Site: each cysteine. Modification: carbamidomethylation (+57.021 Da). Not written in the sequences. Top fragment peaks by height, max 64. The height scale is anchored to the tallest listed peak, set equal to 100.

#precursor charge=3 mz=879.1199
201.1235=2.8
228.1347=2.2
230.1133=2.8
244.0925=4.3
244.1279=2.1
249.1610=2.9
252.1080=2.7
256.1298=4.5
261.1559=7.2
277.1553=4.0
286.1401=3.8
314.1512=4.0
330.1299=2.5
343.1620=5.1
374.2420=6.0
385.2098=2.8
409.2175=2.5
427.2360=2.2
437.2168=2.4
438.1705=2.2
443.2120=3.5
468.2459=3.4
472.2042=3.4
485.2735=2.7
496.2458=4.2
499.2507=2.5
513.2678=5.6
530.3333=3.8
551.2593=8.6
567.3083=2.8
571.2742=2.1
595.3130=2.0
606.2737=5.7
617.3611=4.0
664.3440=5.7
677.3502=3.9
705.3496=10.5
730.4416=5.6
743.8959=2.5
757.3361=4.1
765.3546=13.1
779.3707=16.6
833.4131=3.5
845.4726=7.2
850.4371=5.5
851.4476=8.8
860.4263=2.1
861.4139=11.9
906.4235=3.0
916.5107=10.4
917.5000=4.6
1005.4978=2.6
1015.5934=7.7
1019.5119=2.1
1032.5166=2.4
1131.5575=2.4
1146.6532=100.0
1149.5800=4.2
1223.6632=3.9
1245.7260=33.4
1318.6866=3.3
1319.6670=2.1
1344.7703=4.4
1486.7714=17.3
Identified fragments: {"y(2)-NH3": 244.1279, "a(2)": 249.1610, "internal-PAS": 256.1298, "y(2)": 261.1559, "b(2)": 277.1553, "internal-VAD": 286.1401, "internal-VDD": 330.1299, "internal-PASS": 343.1620, "y(3)": 374.2420, "internal-LVDD": 443.2120, "internal-PASSE": 472.2042, "y(5)": 530.3333, "internal-PASSEV": 571.2742, "b(5)": 606.2737, "y(6)": 617.3611, "a(6)": 677.3502, "b(6)": 705.3496, "y(7)": 730.4416, "y(15)(2+)": 743.8959, "y(8)": 845.4726, "y(9)": 916.5107, "y(18)(2+)": 917.5000, "y(10)": 1015.5934, "b(10)-H2O": 1131.5575, "b(10)": 1149.5800, "y(13)": 1318.6866, "y(15)": 1486.7714}
Putative peptide: YLVDDVPFSIPASSEVADLSGVINK (confidence 0.99)
Theoretical neutral mass: 2634.3429 Da | Backbone bonds with an ion: 14 of 24 | From protein: Ribosome biogenesis protein wdr12 (wdr12, Q6NX08) | Protein positions: 15-39 | Precursor neutral mass: 2634.338 Da | Stretches of unproven order: Y1-L2, V3-D5, F8-I10, P11-A12, S13-E15, G21-V22, N24-K25

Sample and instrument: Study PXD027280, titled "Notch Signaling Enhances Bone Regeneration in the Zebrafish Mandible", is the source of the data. In terms of species, the sample is from Danio rerio. Sample conditions: material: regenerating mandible tissue. The protease here was trypsin. Instrument: Q Exactive HF. Fragments with a clear isotope pattern were recalculated as singly charged ions.